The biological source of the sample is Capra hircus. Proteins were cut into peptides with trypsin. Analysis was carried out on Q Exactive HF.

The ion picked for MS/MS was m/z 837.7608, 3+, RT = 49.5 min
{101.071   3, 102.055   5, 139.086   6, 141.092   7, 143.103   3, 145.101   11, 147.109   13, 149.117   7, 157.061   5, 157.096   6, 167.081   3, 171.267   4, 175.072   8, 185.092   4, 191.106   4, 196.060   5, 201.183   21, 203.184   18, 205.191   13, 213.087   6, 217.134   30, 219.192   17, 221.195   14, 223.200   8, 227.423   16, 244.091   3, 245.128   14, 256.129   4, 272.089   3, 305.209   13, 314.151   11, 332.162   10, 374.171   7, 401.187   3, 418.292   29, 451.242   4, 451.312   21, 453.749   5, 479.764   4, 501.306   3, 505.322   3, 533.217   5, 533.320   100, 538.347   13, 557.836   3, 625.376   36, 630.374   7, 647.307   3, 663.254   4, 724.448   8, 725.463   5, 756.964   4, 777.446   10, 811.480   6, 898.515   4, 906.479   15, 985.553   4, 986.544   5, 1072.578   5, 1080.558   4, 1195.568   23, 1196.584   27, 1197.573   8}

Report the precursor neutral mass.
(m/z − 1.00728) × 3 = 2510.261 Da.

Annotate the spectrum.
y1 = 451.312 | y2 = 538.347 | y3 = 625.376 | y4 = 724.448 | y5 = 811.480 | y6 = 898.515 | y7 = 985.553 | y8 = 1072.578 | b1 = 418.292 | b2 = 533.320 | b3 = 630.374 | b4 = 777.446 | b5 = 906.479 | b7 = 1080.558 | b8 = 1195.568 | a2 = 505.322 | internal-SS-H2O = 157.061 | internal-SS = 175.072 | internal-DP-CO = 185.092 | internal-DP = 213.087 | internal-PF-CO = 217.134 | internal-PF = 245.128 | internal-PFS-H2O = 314.151 | internal-PFS = 332.162 | internal-PFE = 374.171 | Imm-E = 102.055 | tag ion = 305.209

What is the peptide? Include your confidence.
[+304.2054]-LDPFESSDPFSSSSVSSK[+304.2054]
ID confidence: 0.99

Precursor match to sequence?
The expected m/z is 837.7619, making the error -1.3 ppm.